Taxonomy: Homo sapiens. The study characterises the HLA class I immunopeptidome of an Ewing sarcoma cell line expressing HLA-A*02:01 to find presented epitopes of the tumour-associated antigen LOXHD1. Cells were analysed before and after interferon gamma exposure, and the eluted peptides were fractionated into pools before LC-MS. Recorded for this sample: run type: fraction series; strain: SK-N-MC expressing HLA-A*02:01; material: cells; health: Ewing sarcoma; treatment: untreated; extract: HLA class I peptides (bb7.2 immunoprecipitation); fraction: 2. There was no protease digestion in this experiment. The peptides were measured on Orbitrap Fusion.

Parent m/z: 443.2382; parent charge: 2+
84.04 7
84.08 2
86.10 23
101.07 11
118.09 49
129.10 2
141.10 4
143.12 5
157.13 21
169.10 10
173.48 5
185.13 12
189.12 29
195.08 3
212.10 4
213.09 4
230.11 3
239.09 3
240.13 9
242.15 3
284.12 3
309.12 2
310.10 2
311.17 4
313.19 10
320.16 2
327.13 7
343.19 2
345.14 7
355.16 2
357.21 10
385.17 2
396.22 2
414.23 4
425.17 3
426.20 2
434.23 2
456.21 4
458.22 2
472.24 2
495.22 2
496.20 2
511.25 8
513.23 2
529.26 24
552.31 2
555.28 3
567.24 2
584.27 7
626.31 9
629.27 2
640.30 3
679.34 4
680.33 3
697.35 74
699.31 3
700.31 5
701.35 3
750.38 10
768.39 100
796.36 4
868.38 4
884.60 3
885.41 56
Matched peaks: imm Q-NH3 = 84.04 | imm L/I = 86.10 | imm Q = 101.07 | y1 = 118.09 | int. PA-CO = 141.10 | a2 = 157.13 | int. PA = 169.10 | b2 = 185.13 | y2 = 189.12 | int. QT-H2O = 212.10 | int. DP = 213.09 | int. QT = 230.11 | int. PAA = 240.13 | y3-H2O = 242.15 | int. DPA = 284.12 | b3 = 313.19 | int. QTD-H2O = 327.13 | int. QTD = 345.14 | int. DPAA = 355.16 | y4 = 357.21 | int. TDPA = 385.17 | b4-H2O = 396.22 | b4 = 414.23 | prec-H2O++ = 434.23 | int. LQTD = 458.22 | y5 = 472.24 | b5-H2O = 511.25 | b5 = 529.26 | y6-H2O = 555.28 | b6 = 626.31 | b7-H2O = 679.34 | b7 = 697.35 | y7 = 701.35 | b8-H2O = 750.38 | b8 = 768.39
Ranked matches:
  ALQTDPAAV [very high]
PTMs: none | Chemical formula: C38H64N10O14 | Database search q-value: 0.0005 | Protein match: Unconventional myosin-IXb (MYO9B, Q13459) | Protein positions: 1749-1757 | Measured neutral mass: 884.462 Da | Residues the ladder does not order: A1-L2